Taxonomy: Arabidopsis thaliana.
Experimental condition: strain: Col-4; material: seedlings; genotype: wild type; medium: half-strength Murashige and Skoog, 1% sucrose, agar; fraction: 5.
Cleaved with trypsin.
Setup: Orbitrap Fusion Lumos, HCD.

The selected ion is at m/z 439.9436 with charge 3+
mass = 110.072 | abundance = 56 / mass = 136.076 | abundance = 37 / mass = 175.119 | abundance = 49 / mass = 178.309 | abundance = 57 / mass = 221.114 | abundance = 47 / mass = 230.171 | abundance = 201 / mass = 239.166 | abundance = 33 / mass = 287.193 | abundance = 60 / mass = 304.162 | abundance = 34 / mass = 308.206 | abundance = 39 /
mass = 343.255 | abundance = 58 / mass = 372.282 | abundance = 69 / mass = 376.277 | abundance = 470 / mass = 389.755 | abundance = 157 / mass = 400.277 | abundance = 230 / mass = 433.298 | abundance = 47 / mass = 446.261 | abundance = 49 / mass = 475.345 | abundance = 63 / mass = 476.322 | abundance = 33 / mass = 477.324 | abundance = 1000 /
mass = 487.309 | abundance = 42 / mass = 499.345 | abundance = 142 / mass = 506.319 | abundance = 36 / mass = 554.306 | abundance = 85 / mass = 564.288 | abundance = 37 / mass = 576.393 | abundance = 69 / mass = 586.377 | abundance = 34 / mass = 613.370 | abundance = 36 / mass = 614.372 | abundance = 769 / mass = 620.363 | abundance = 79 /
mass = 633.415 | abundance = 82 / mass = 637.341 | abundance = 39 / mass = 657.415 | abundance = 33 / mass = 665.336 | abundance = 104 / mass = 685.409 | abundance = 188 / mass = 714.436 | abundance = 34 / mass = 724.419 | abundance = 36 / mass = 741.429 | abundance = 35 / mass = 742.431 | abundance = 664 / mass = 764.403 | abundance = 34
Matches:
- [TMT6plex]-GLVDAGVTK[TMT6plex] [0.99]
Mods: a TMT 6/10/11-plex tag on the N-terminus and a TMT 6/10/11-plex tag on K9 | Formula: C53[13C]8H106N12[15N]2O17 | Precursor error: +1.5 ppm | Explained intensity: 77% | Order not fixed by the main ion series: none
Ion assignments:
230.171	intact tag
239.166	y2++
287.193	b1
308.206	y4-H2O++
372.282	a2
376.277	y1
400.277	b2
477.324	y2
499.345	b3
576.393	y3
586.377	a4
614.372	b4
633.415	y4
657.415	a5
685.409	b5
714.436	a6
724.419	b6-H2O
742.431	b6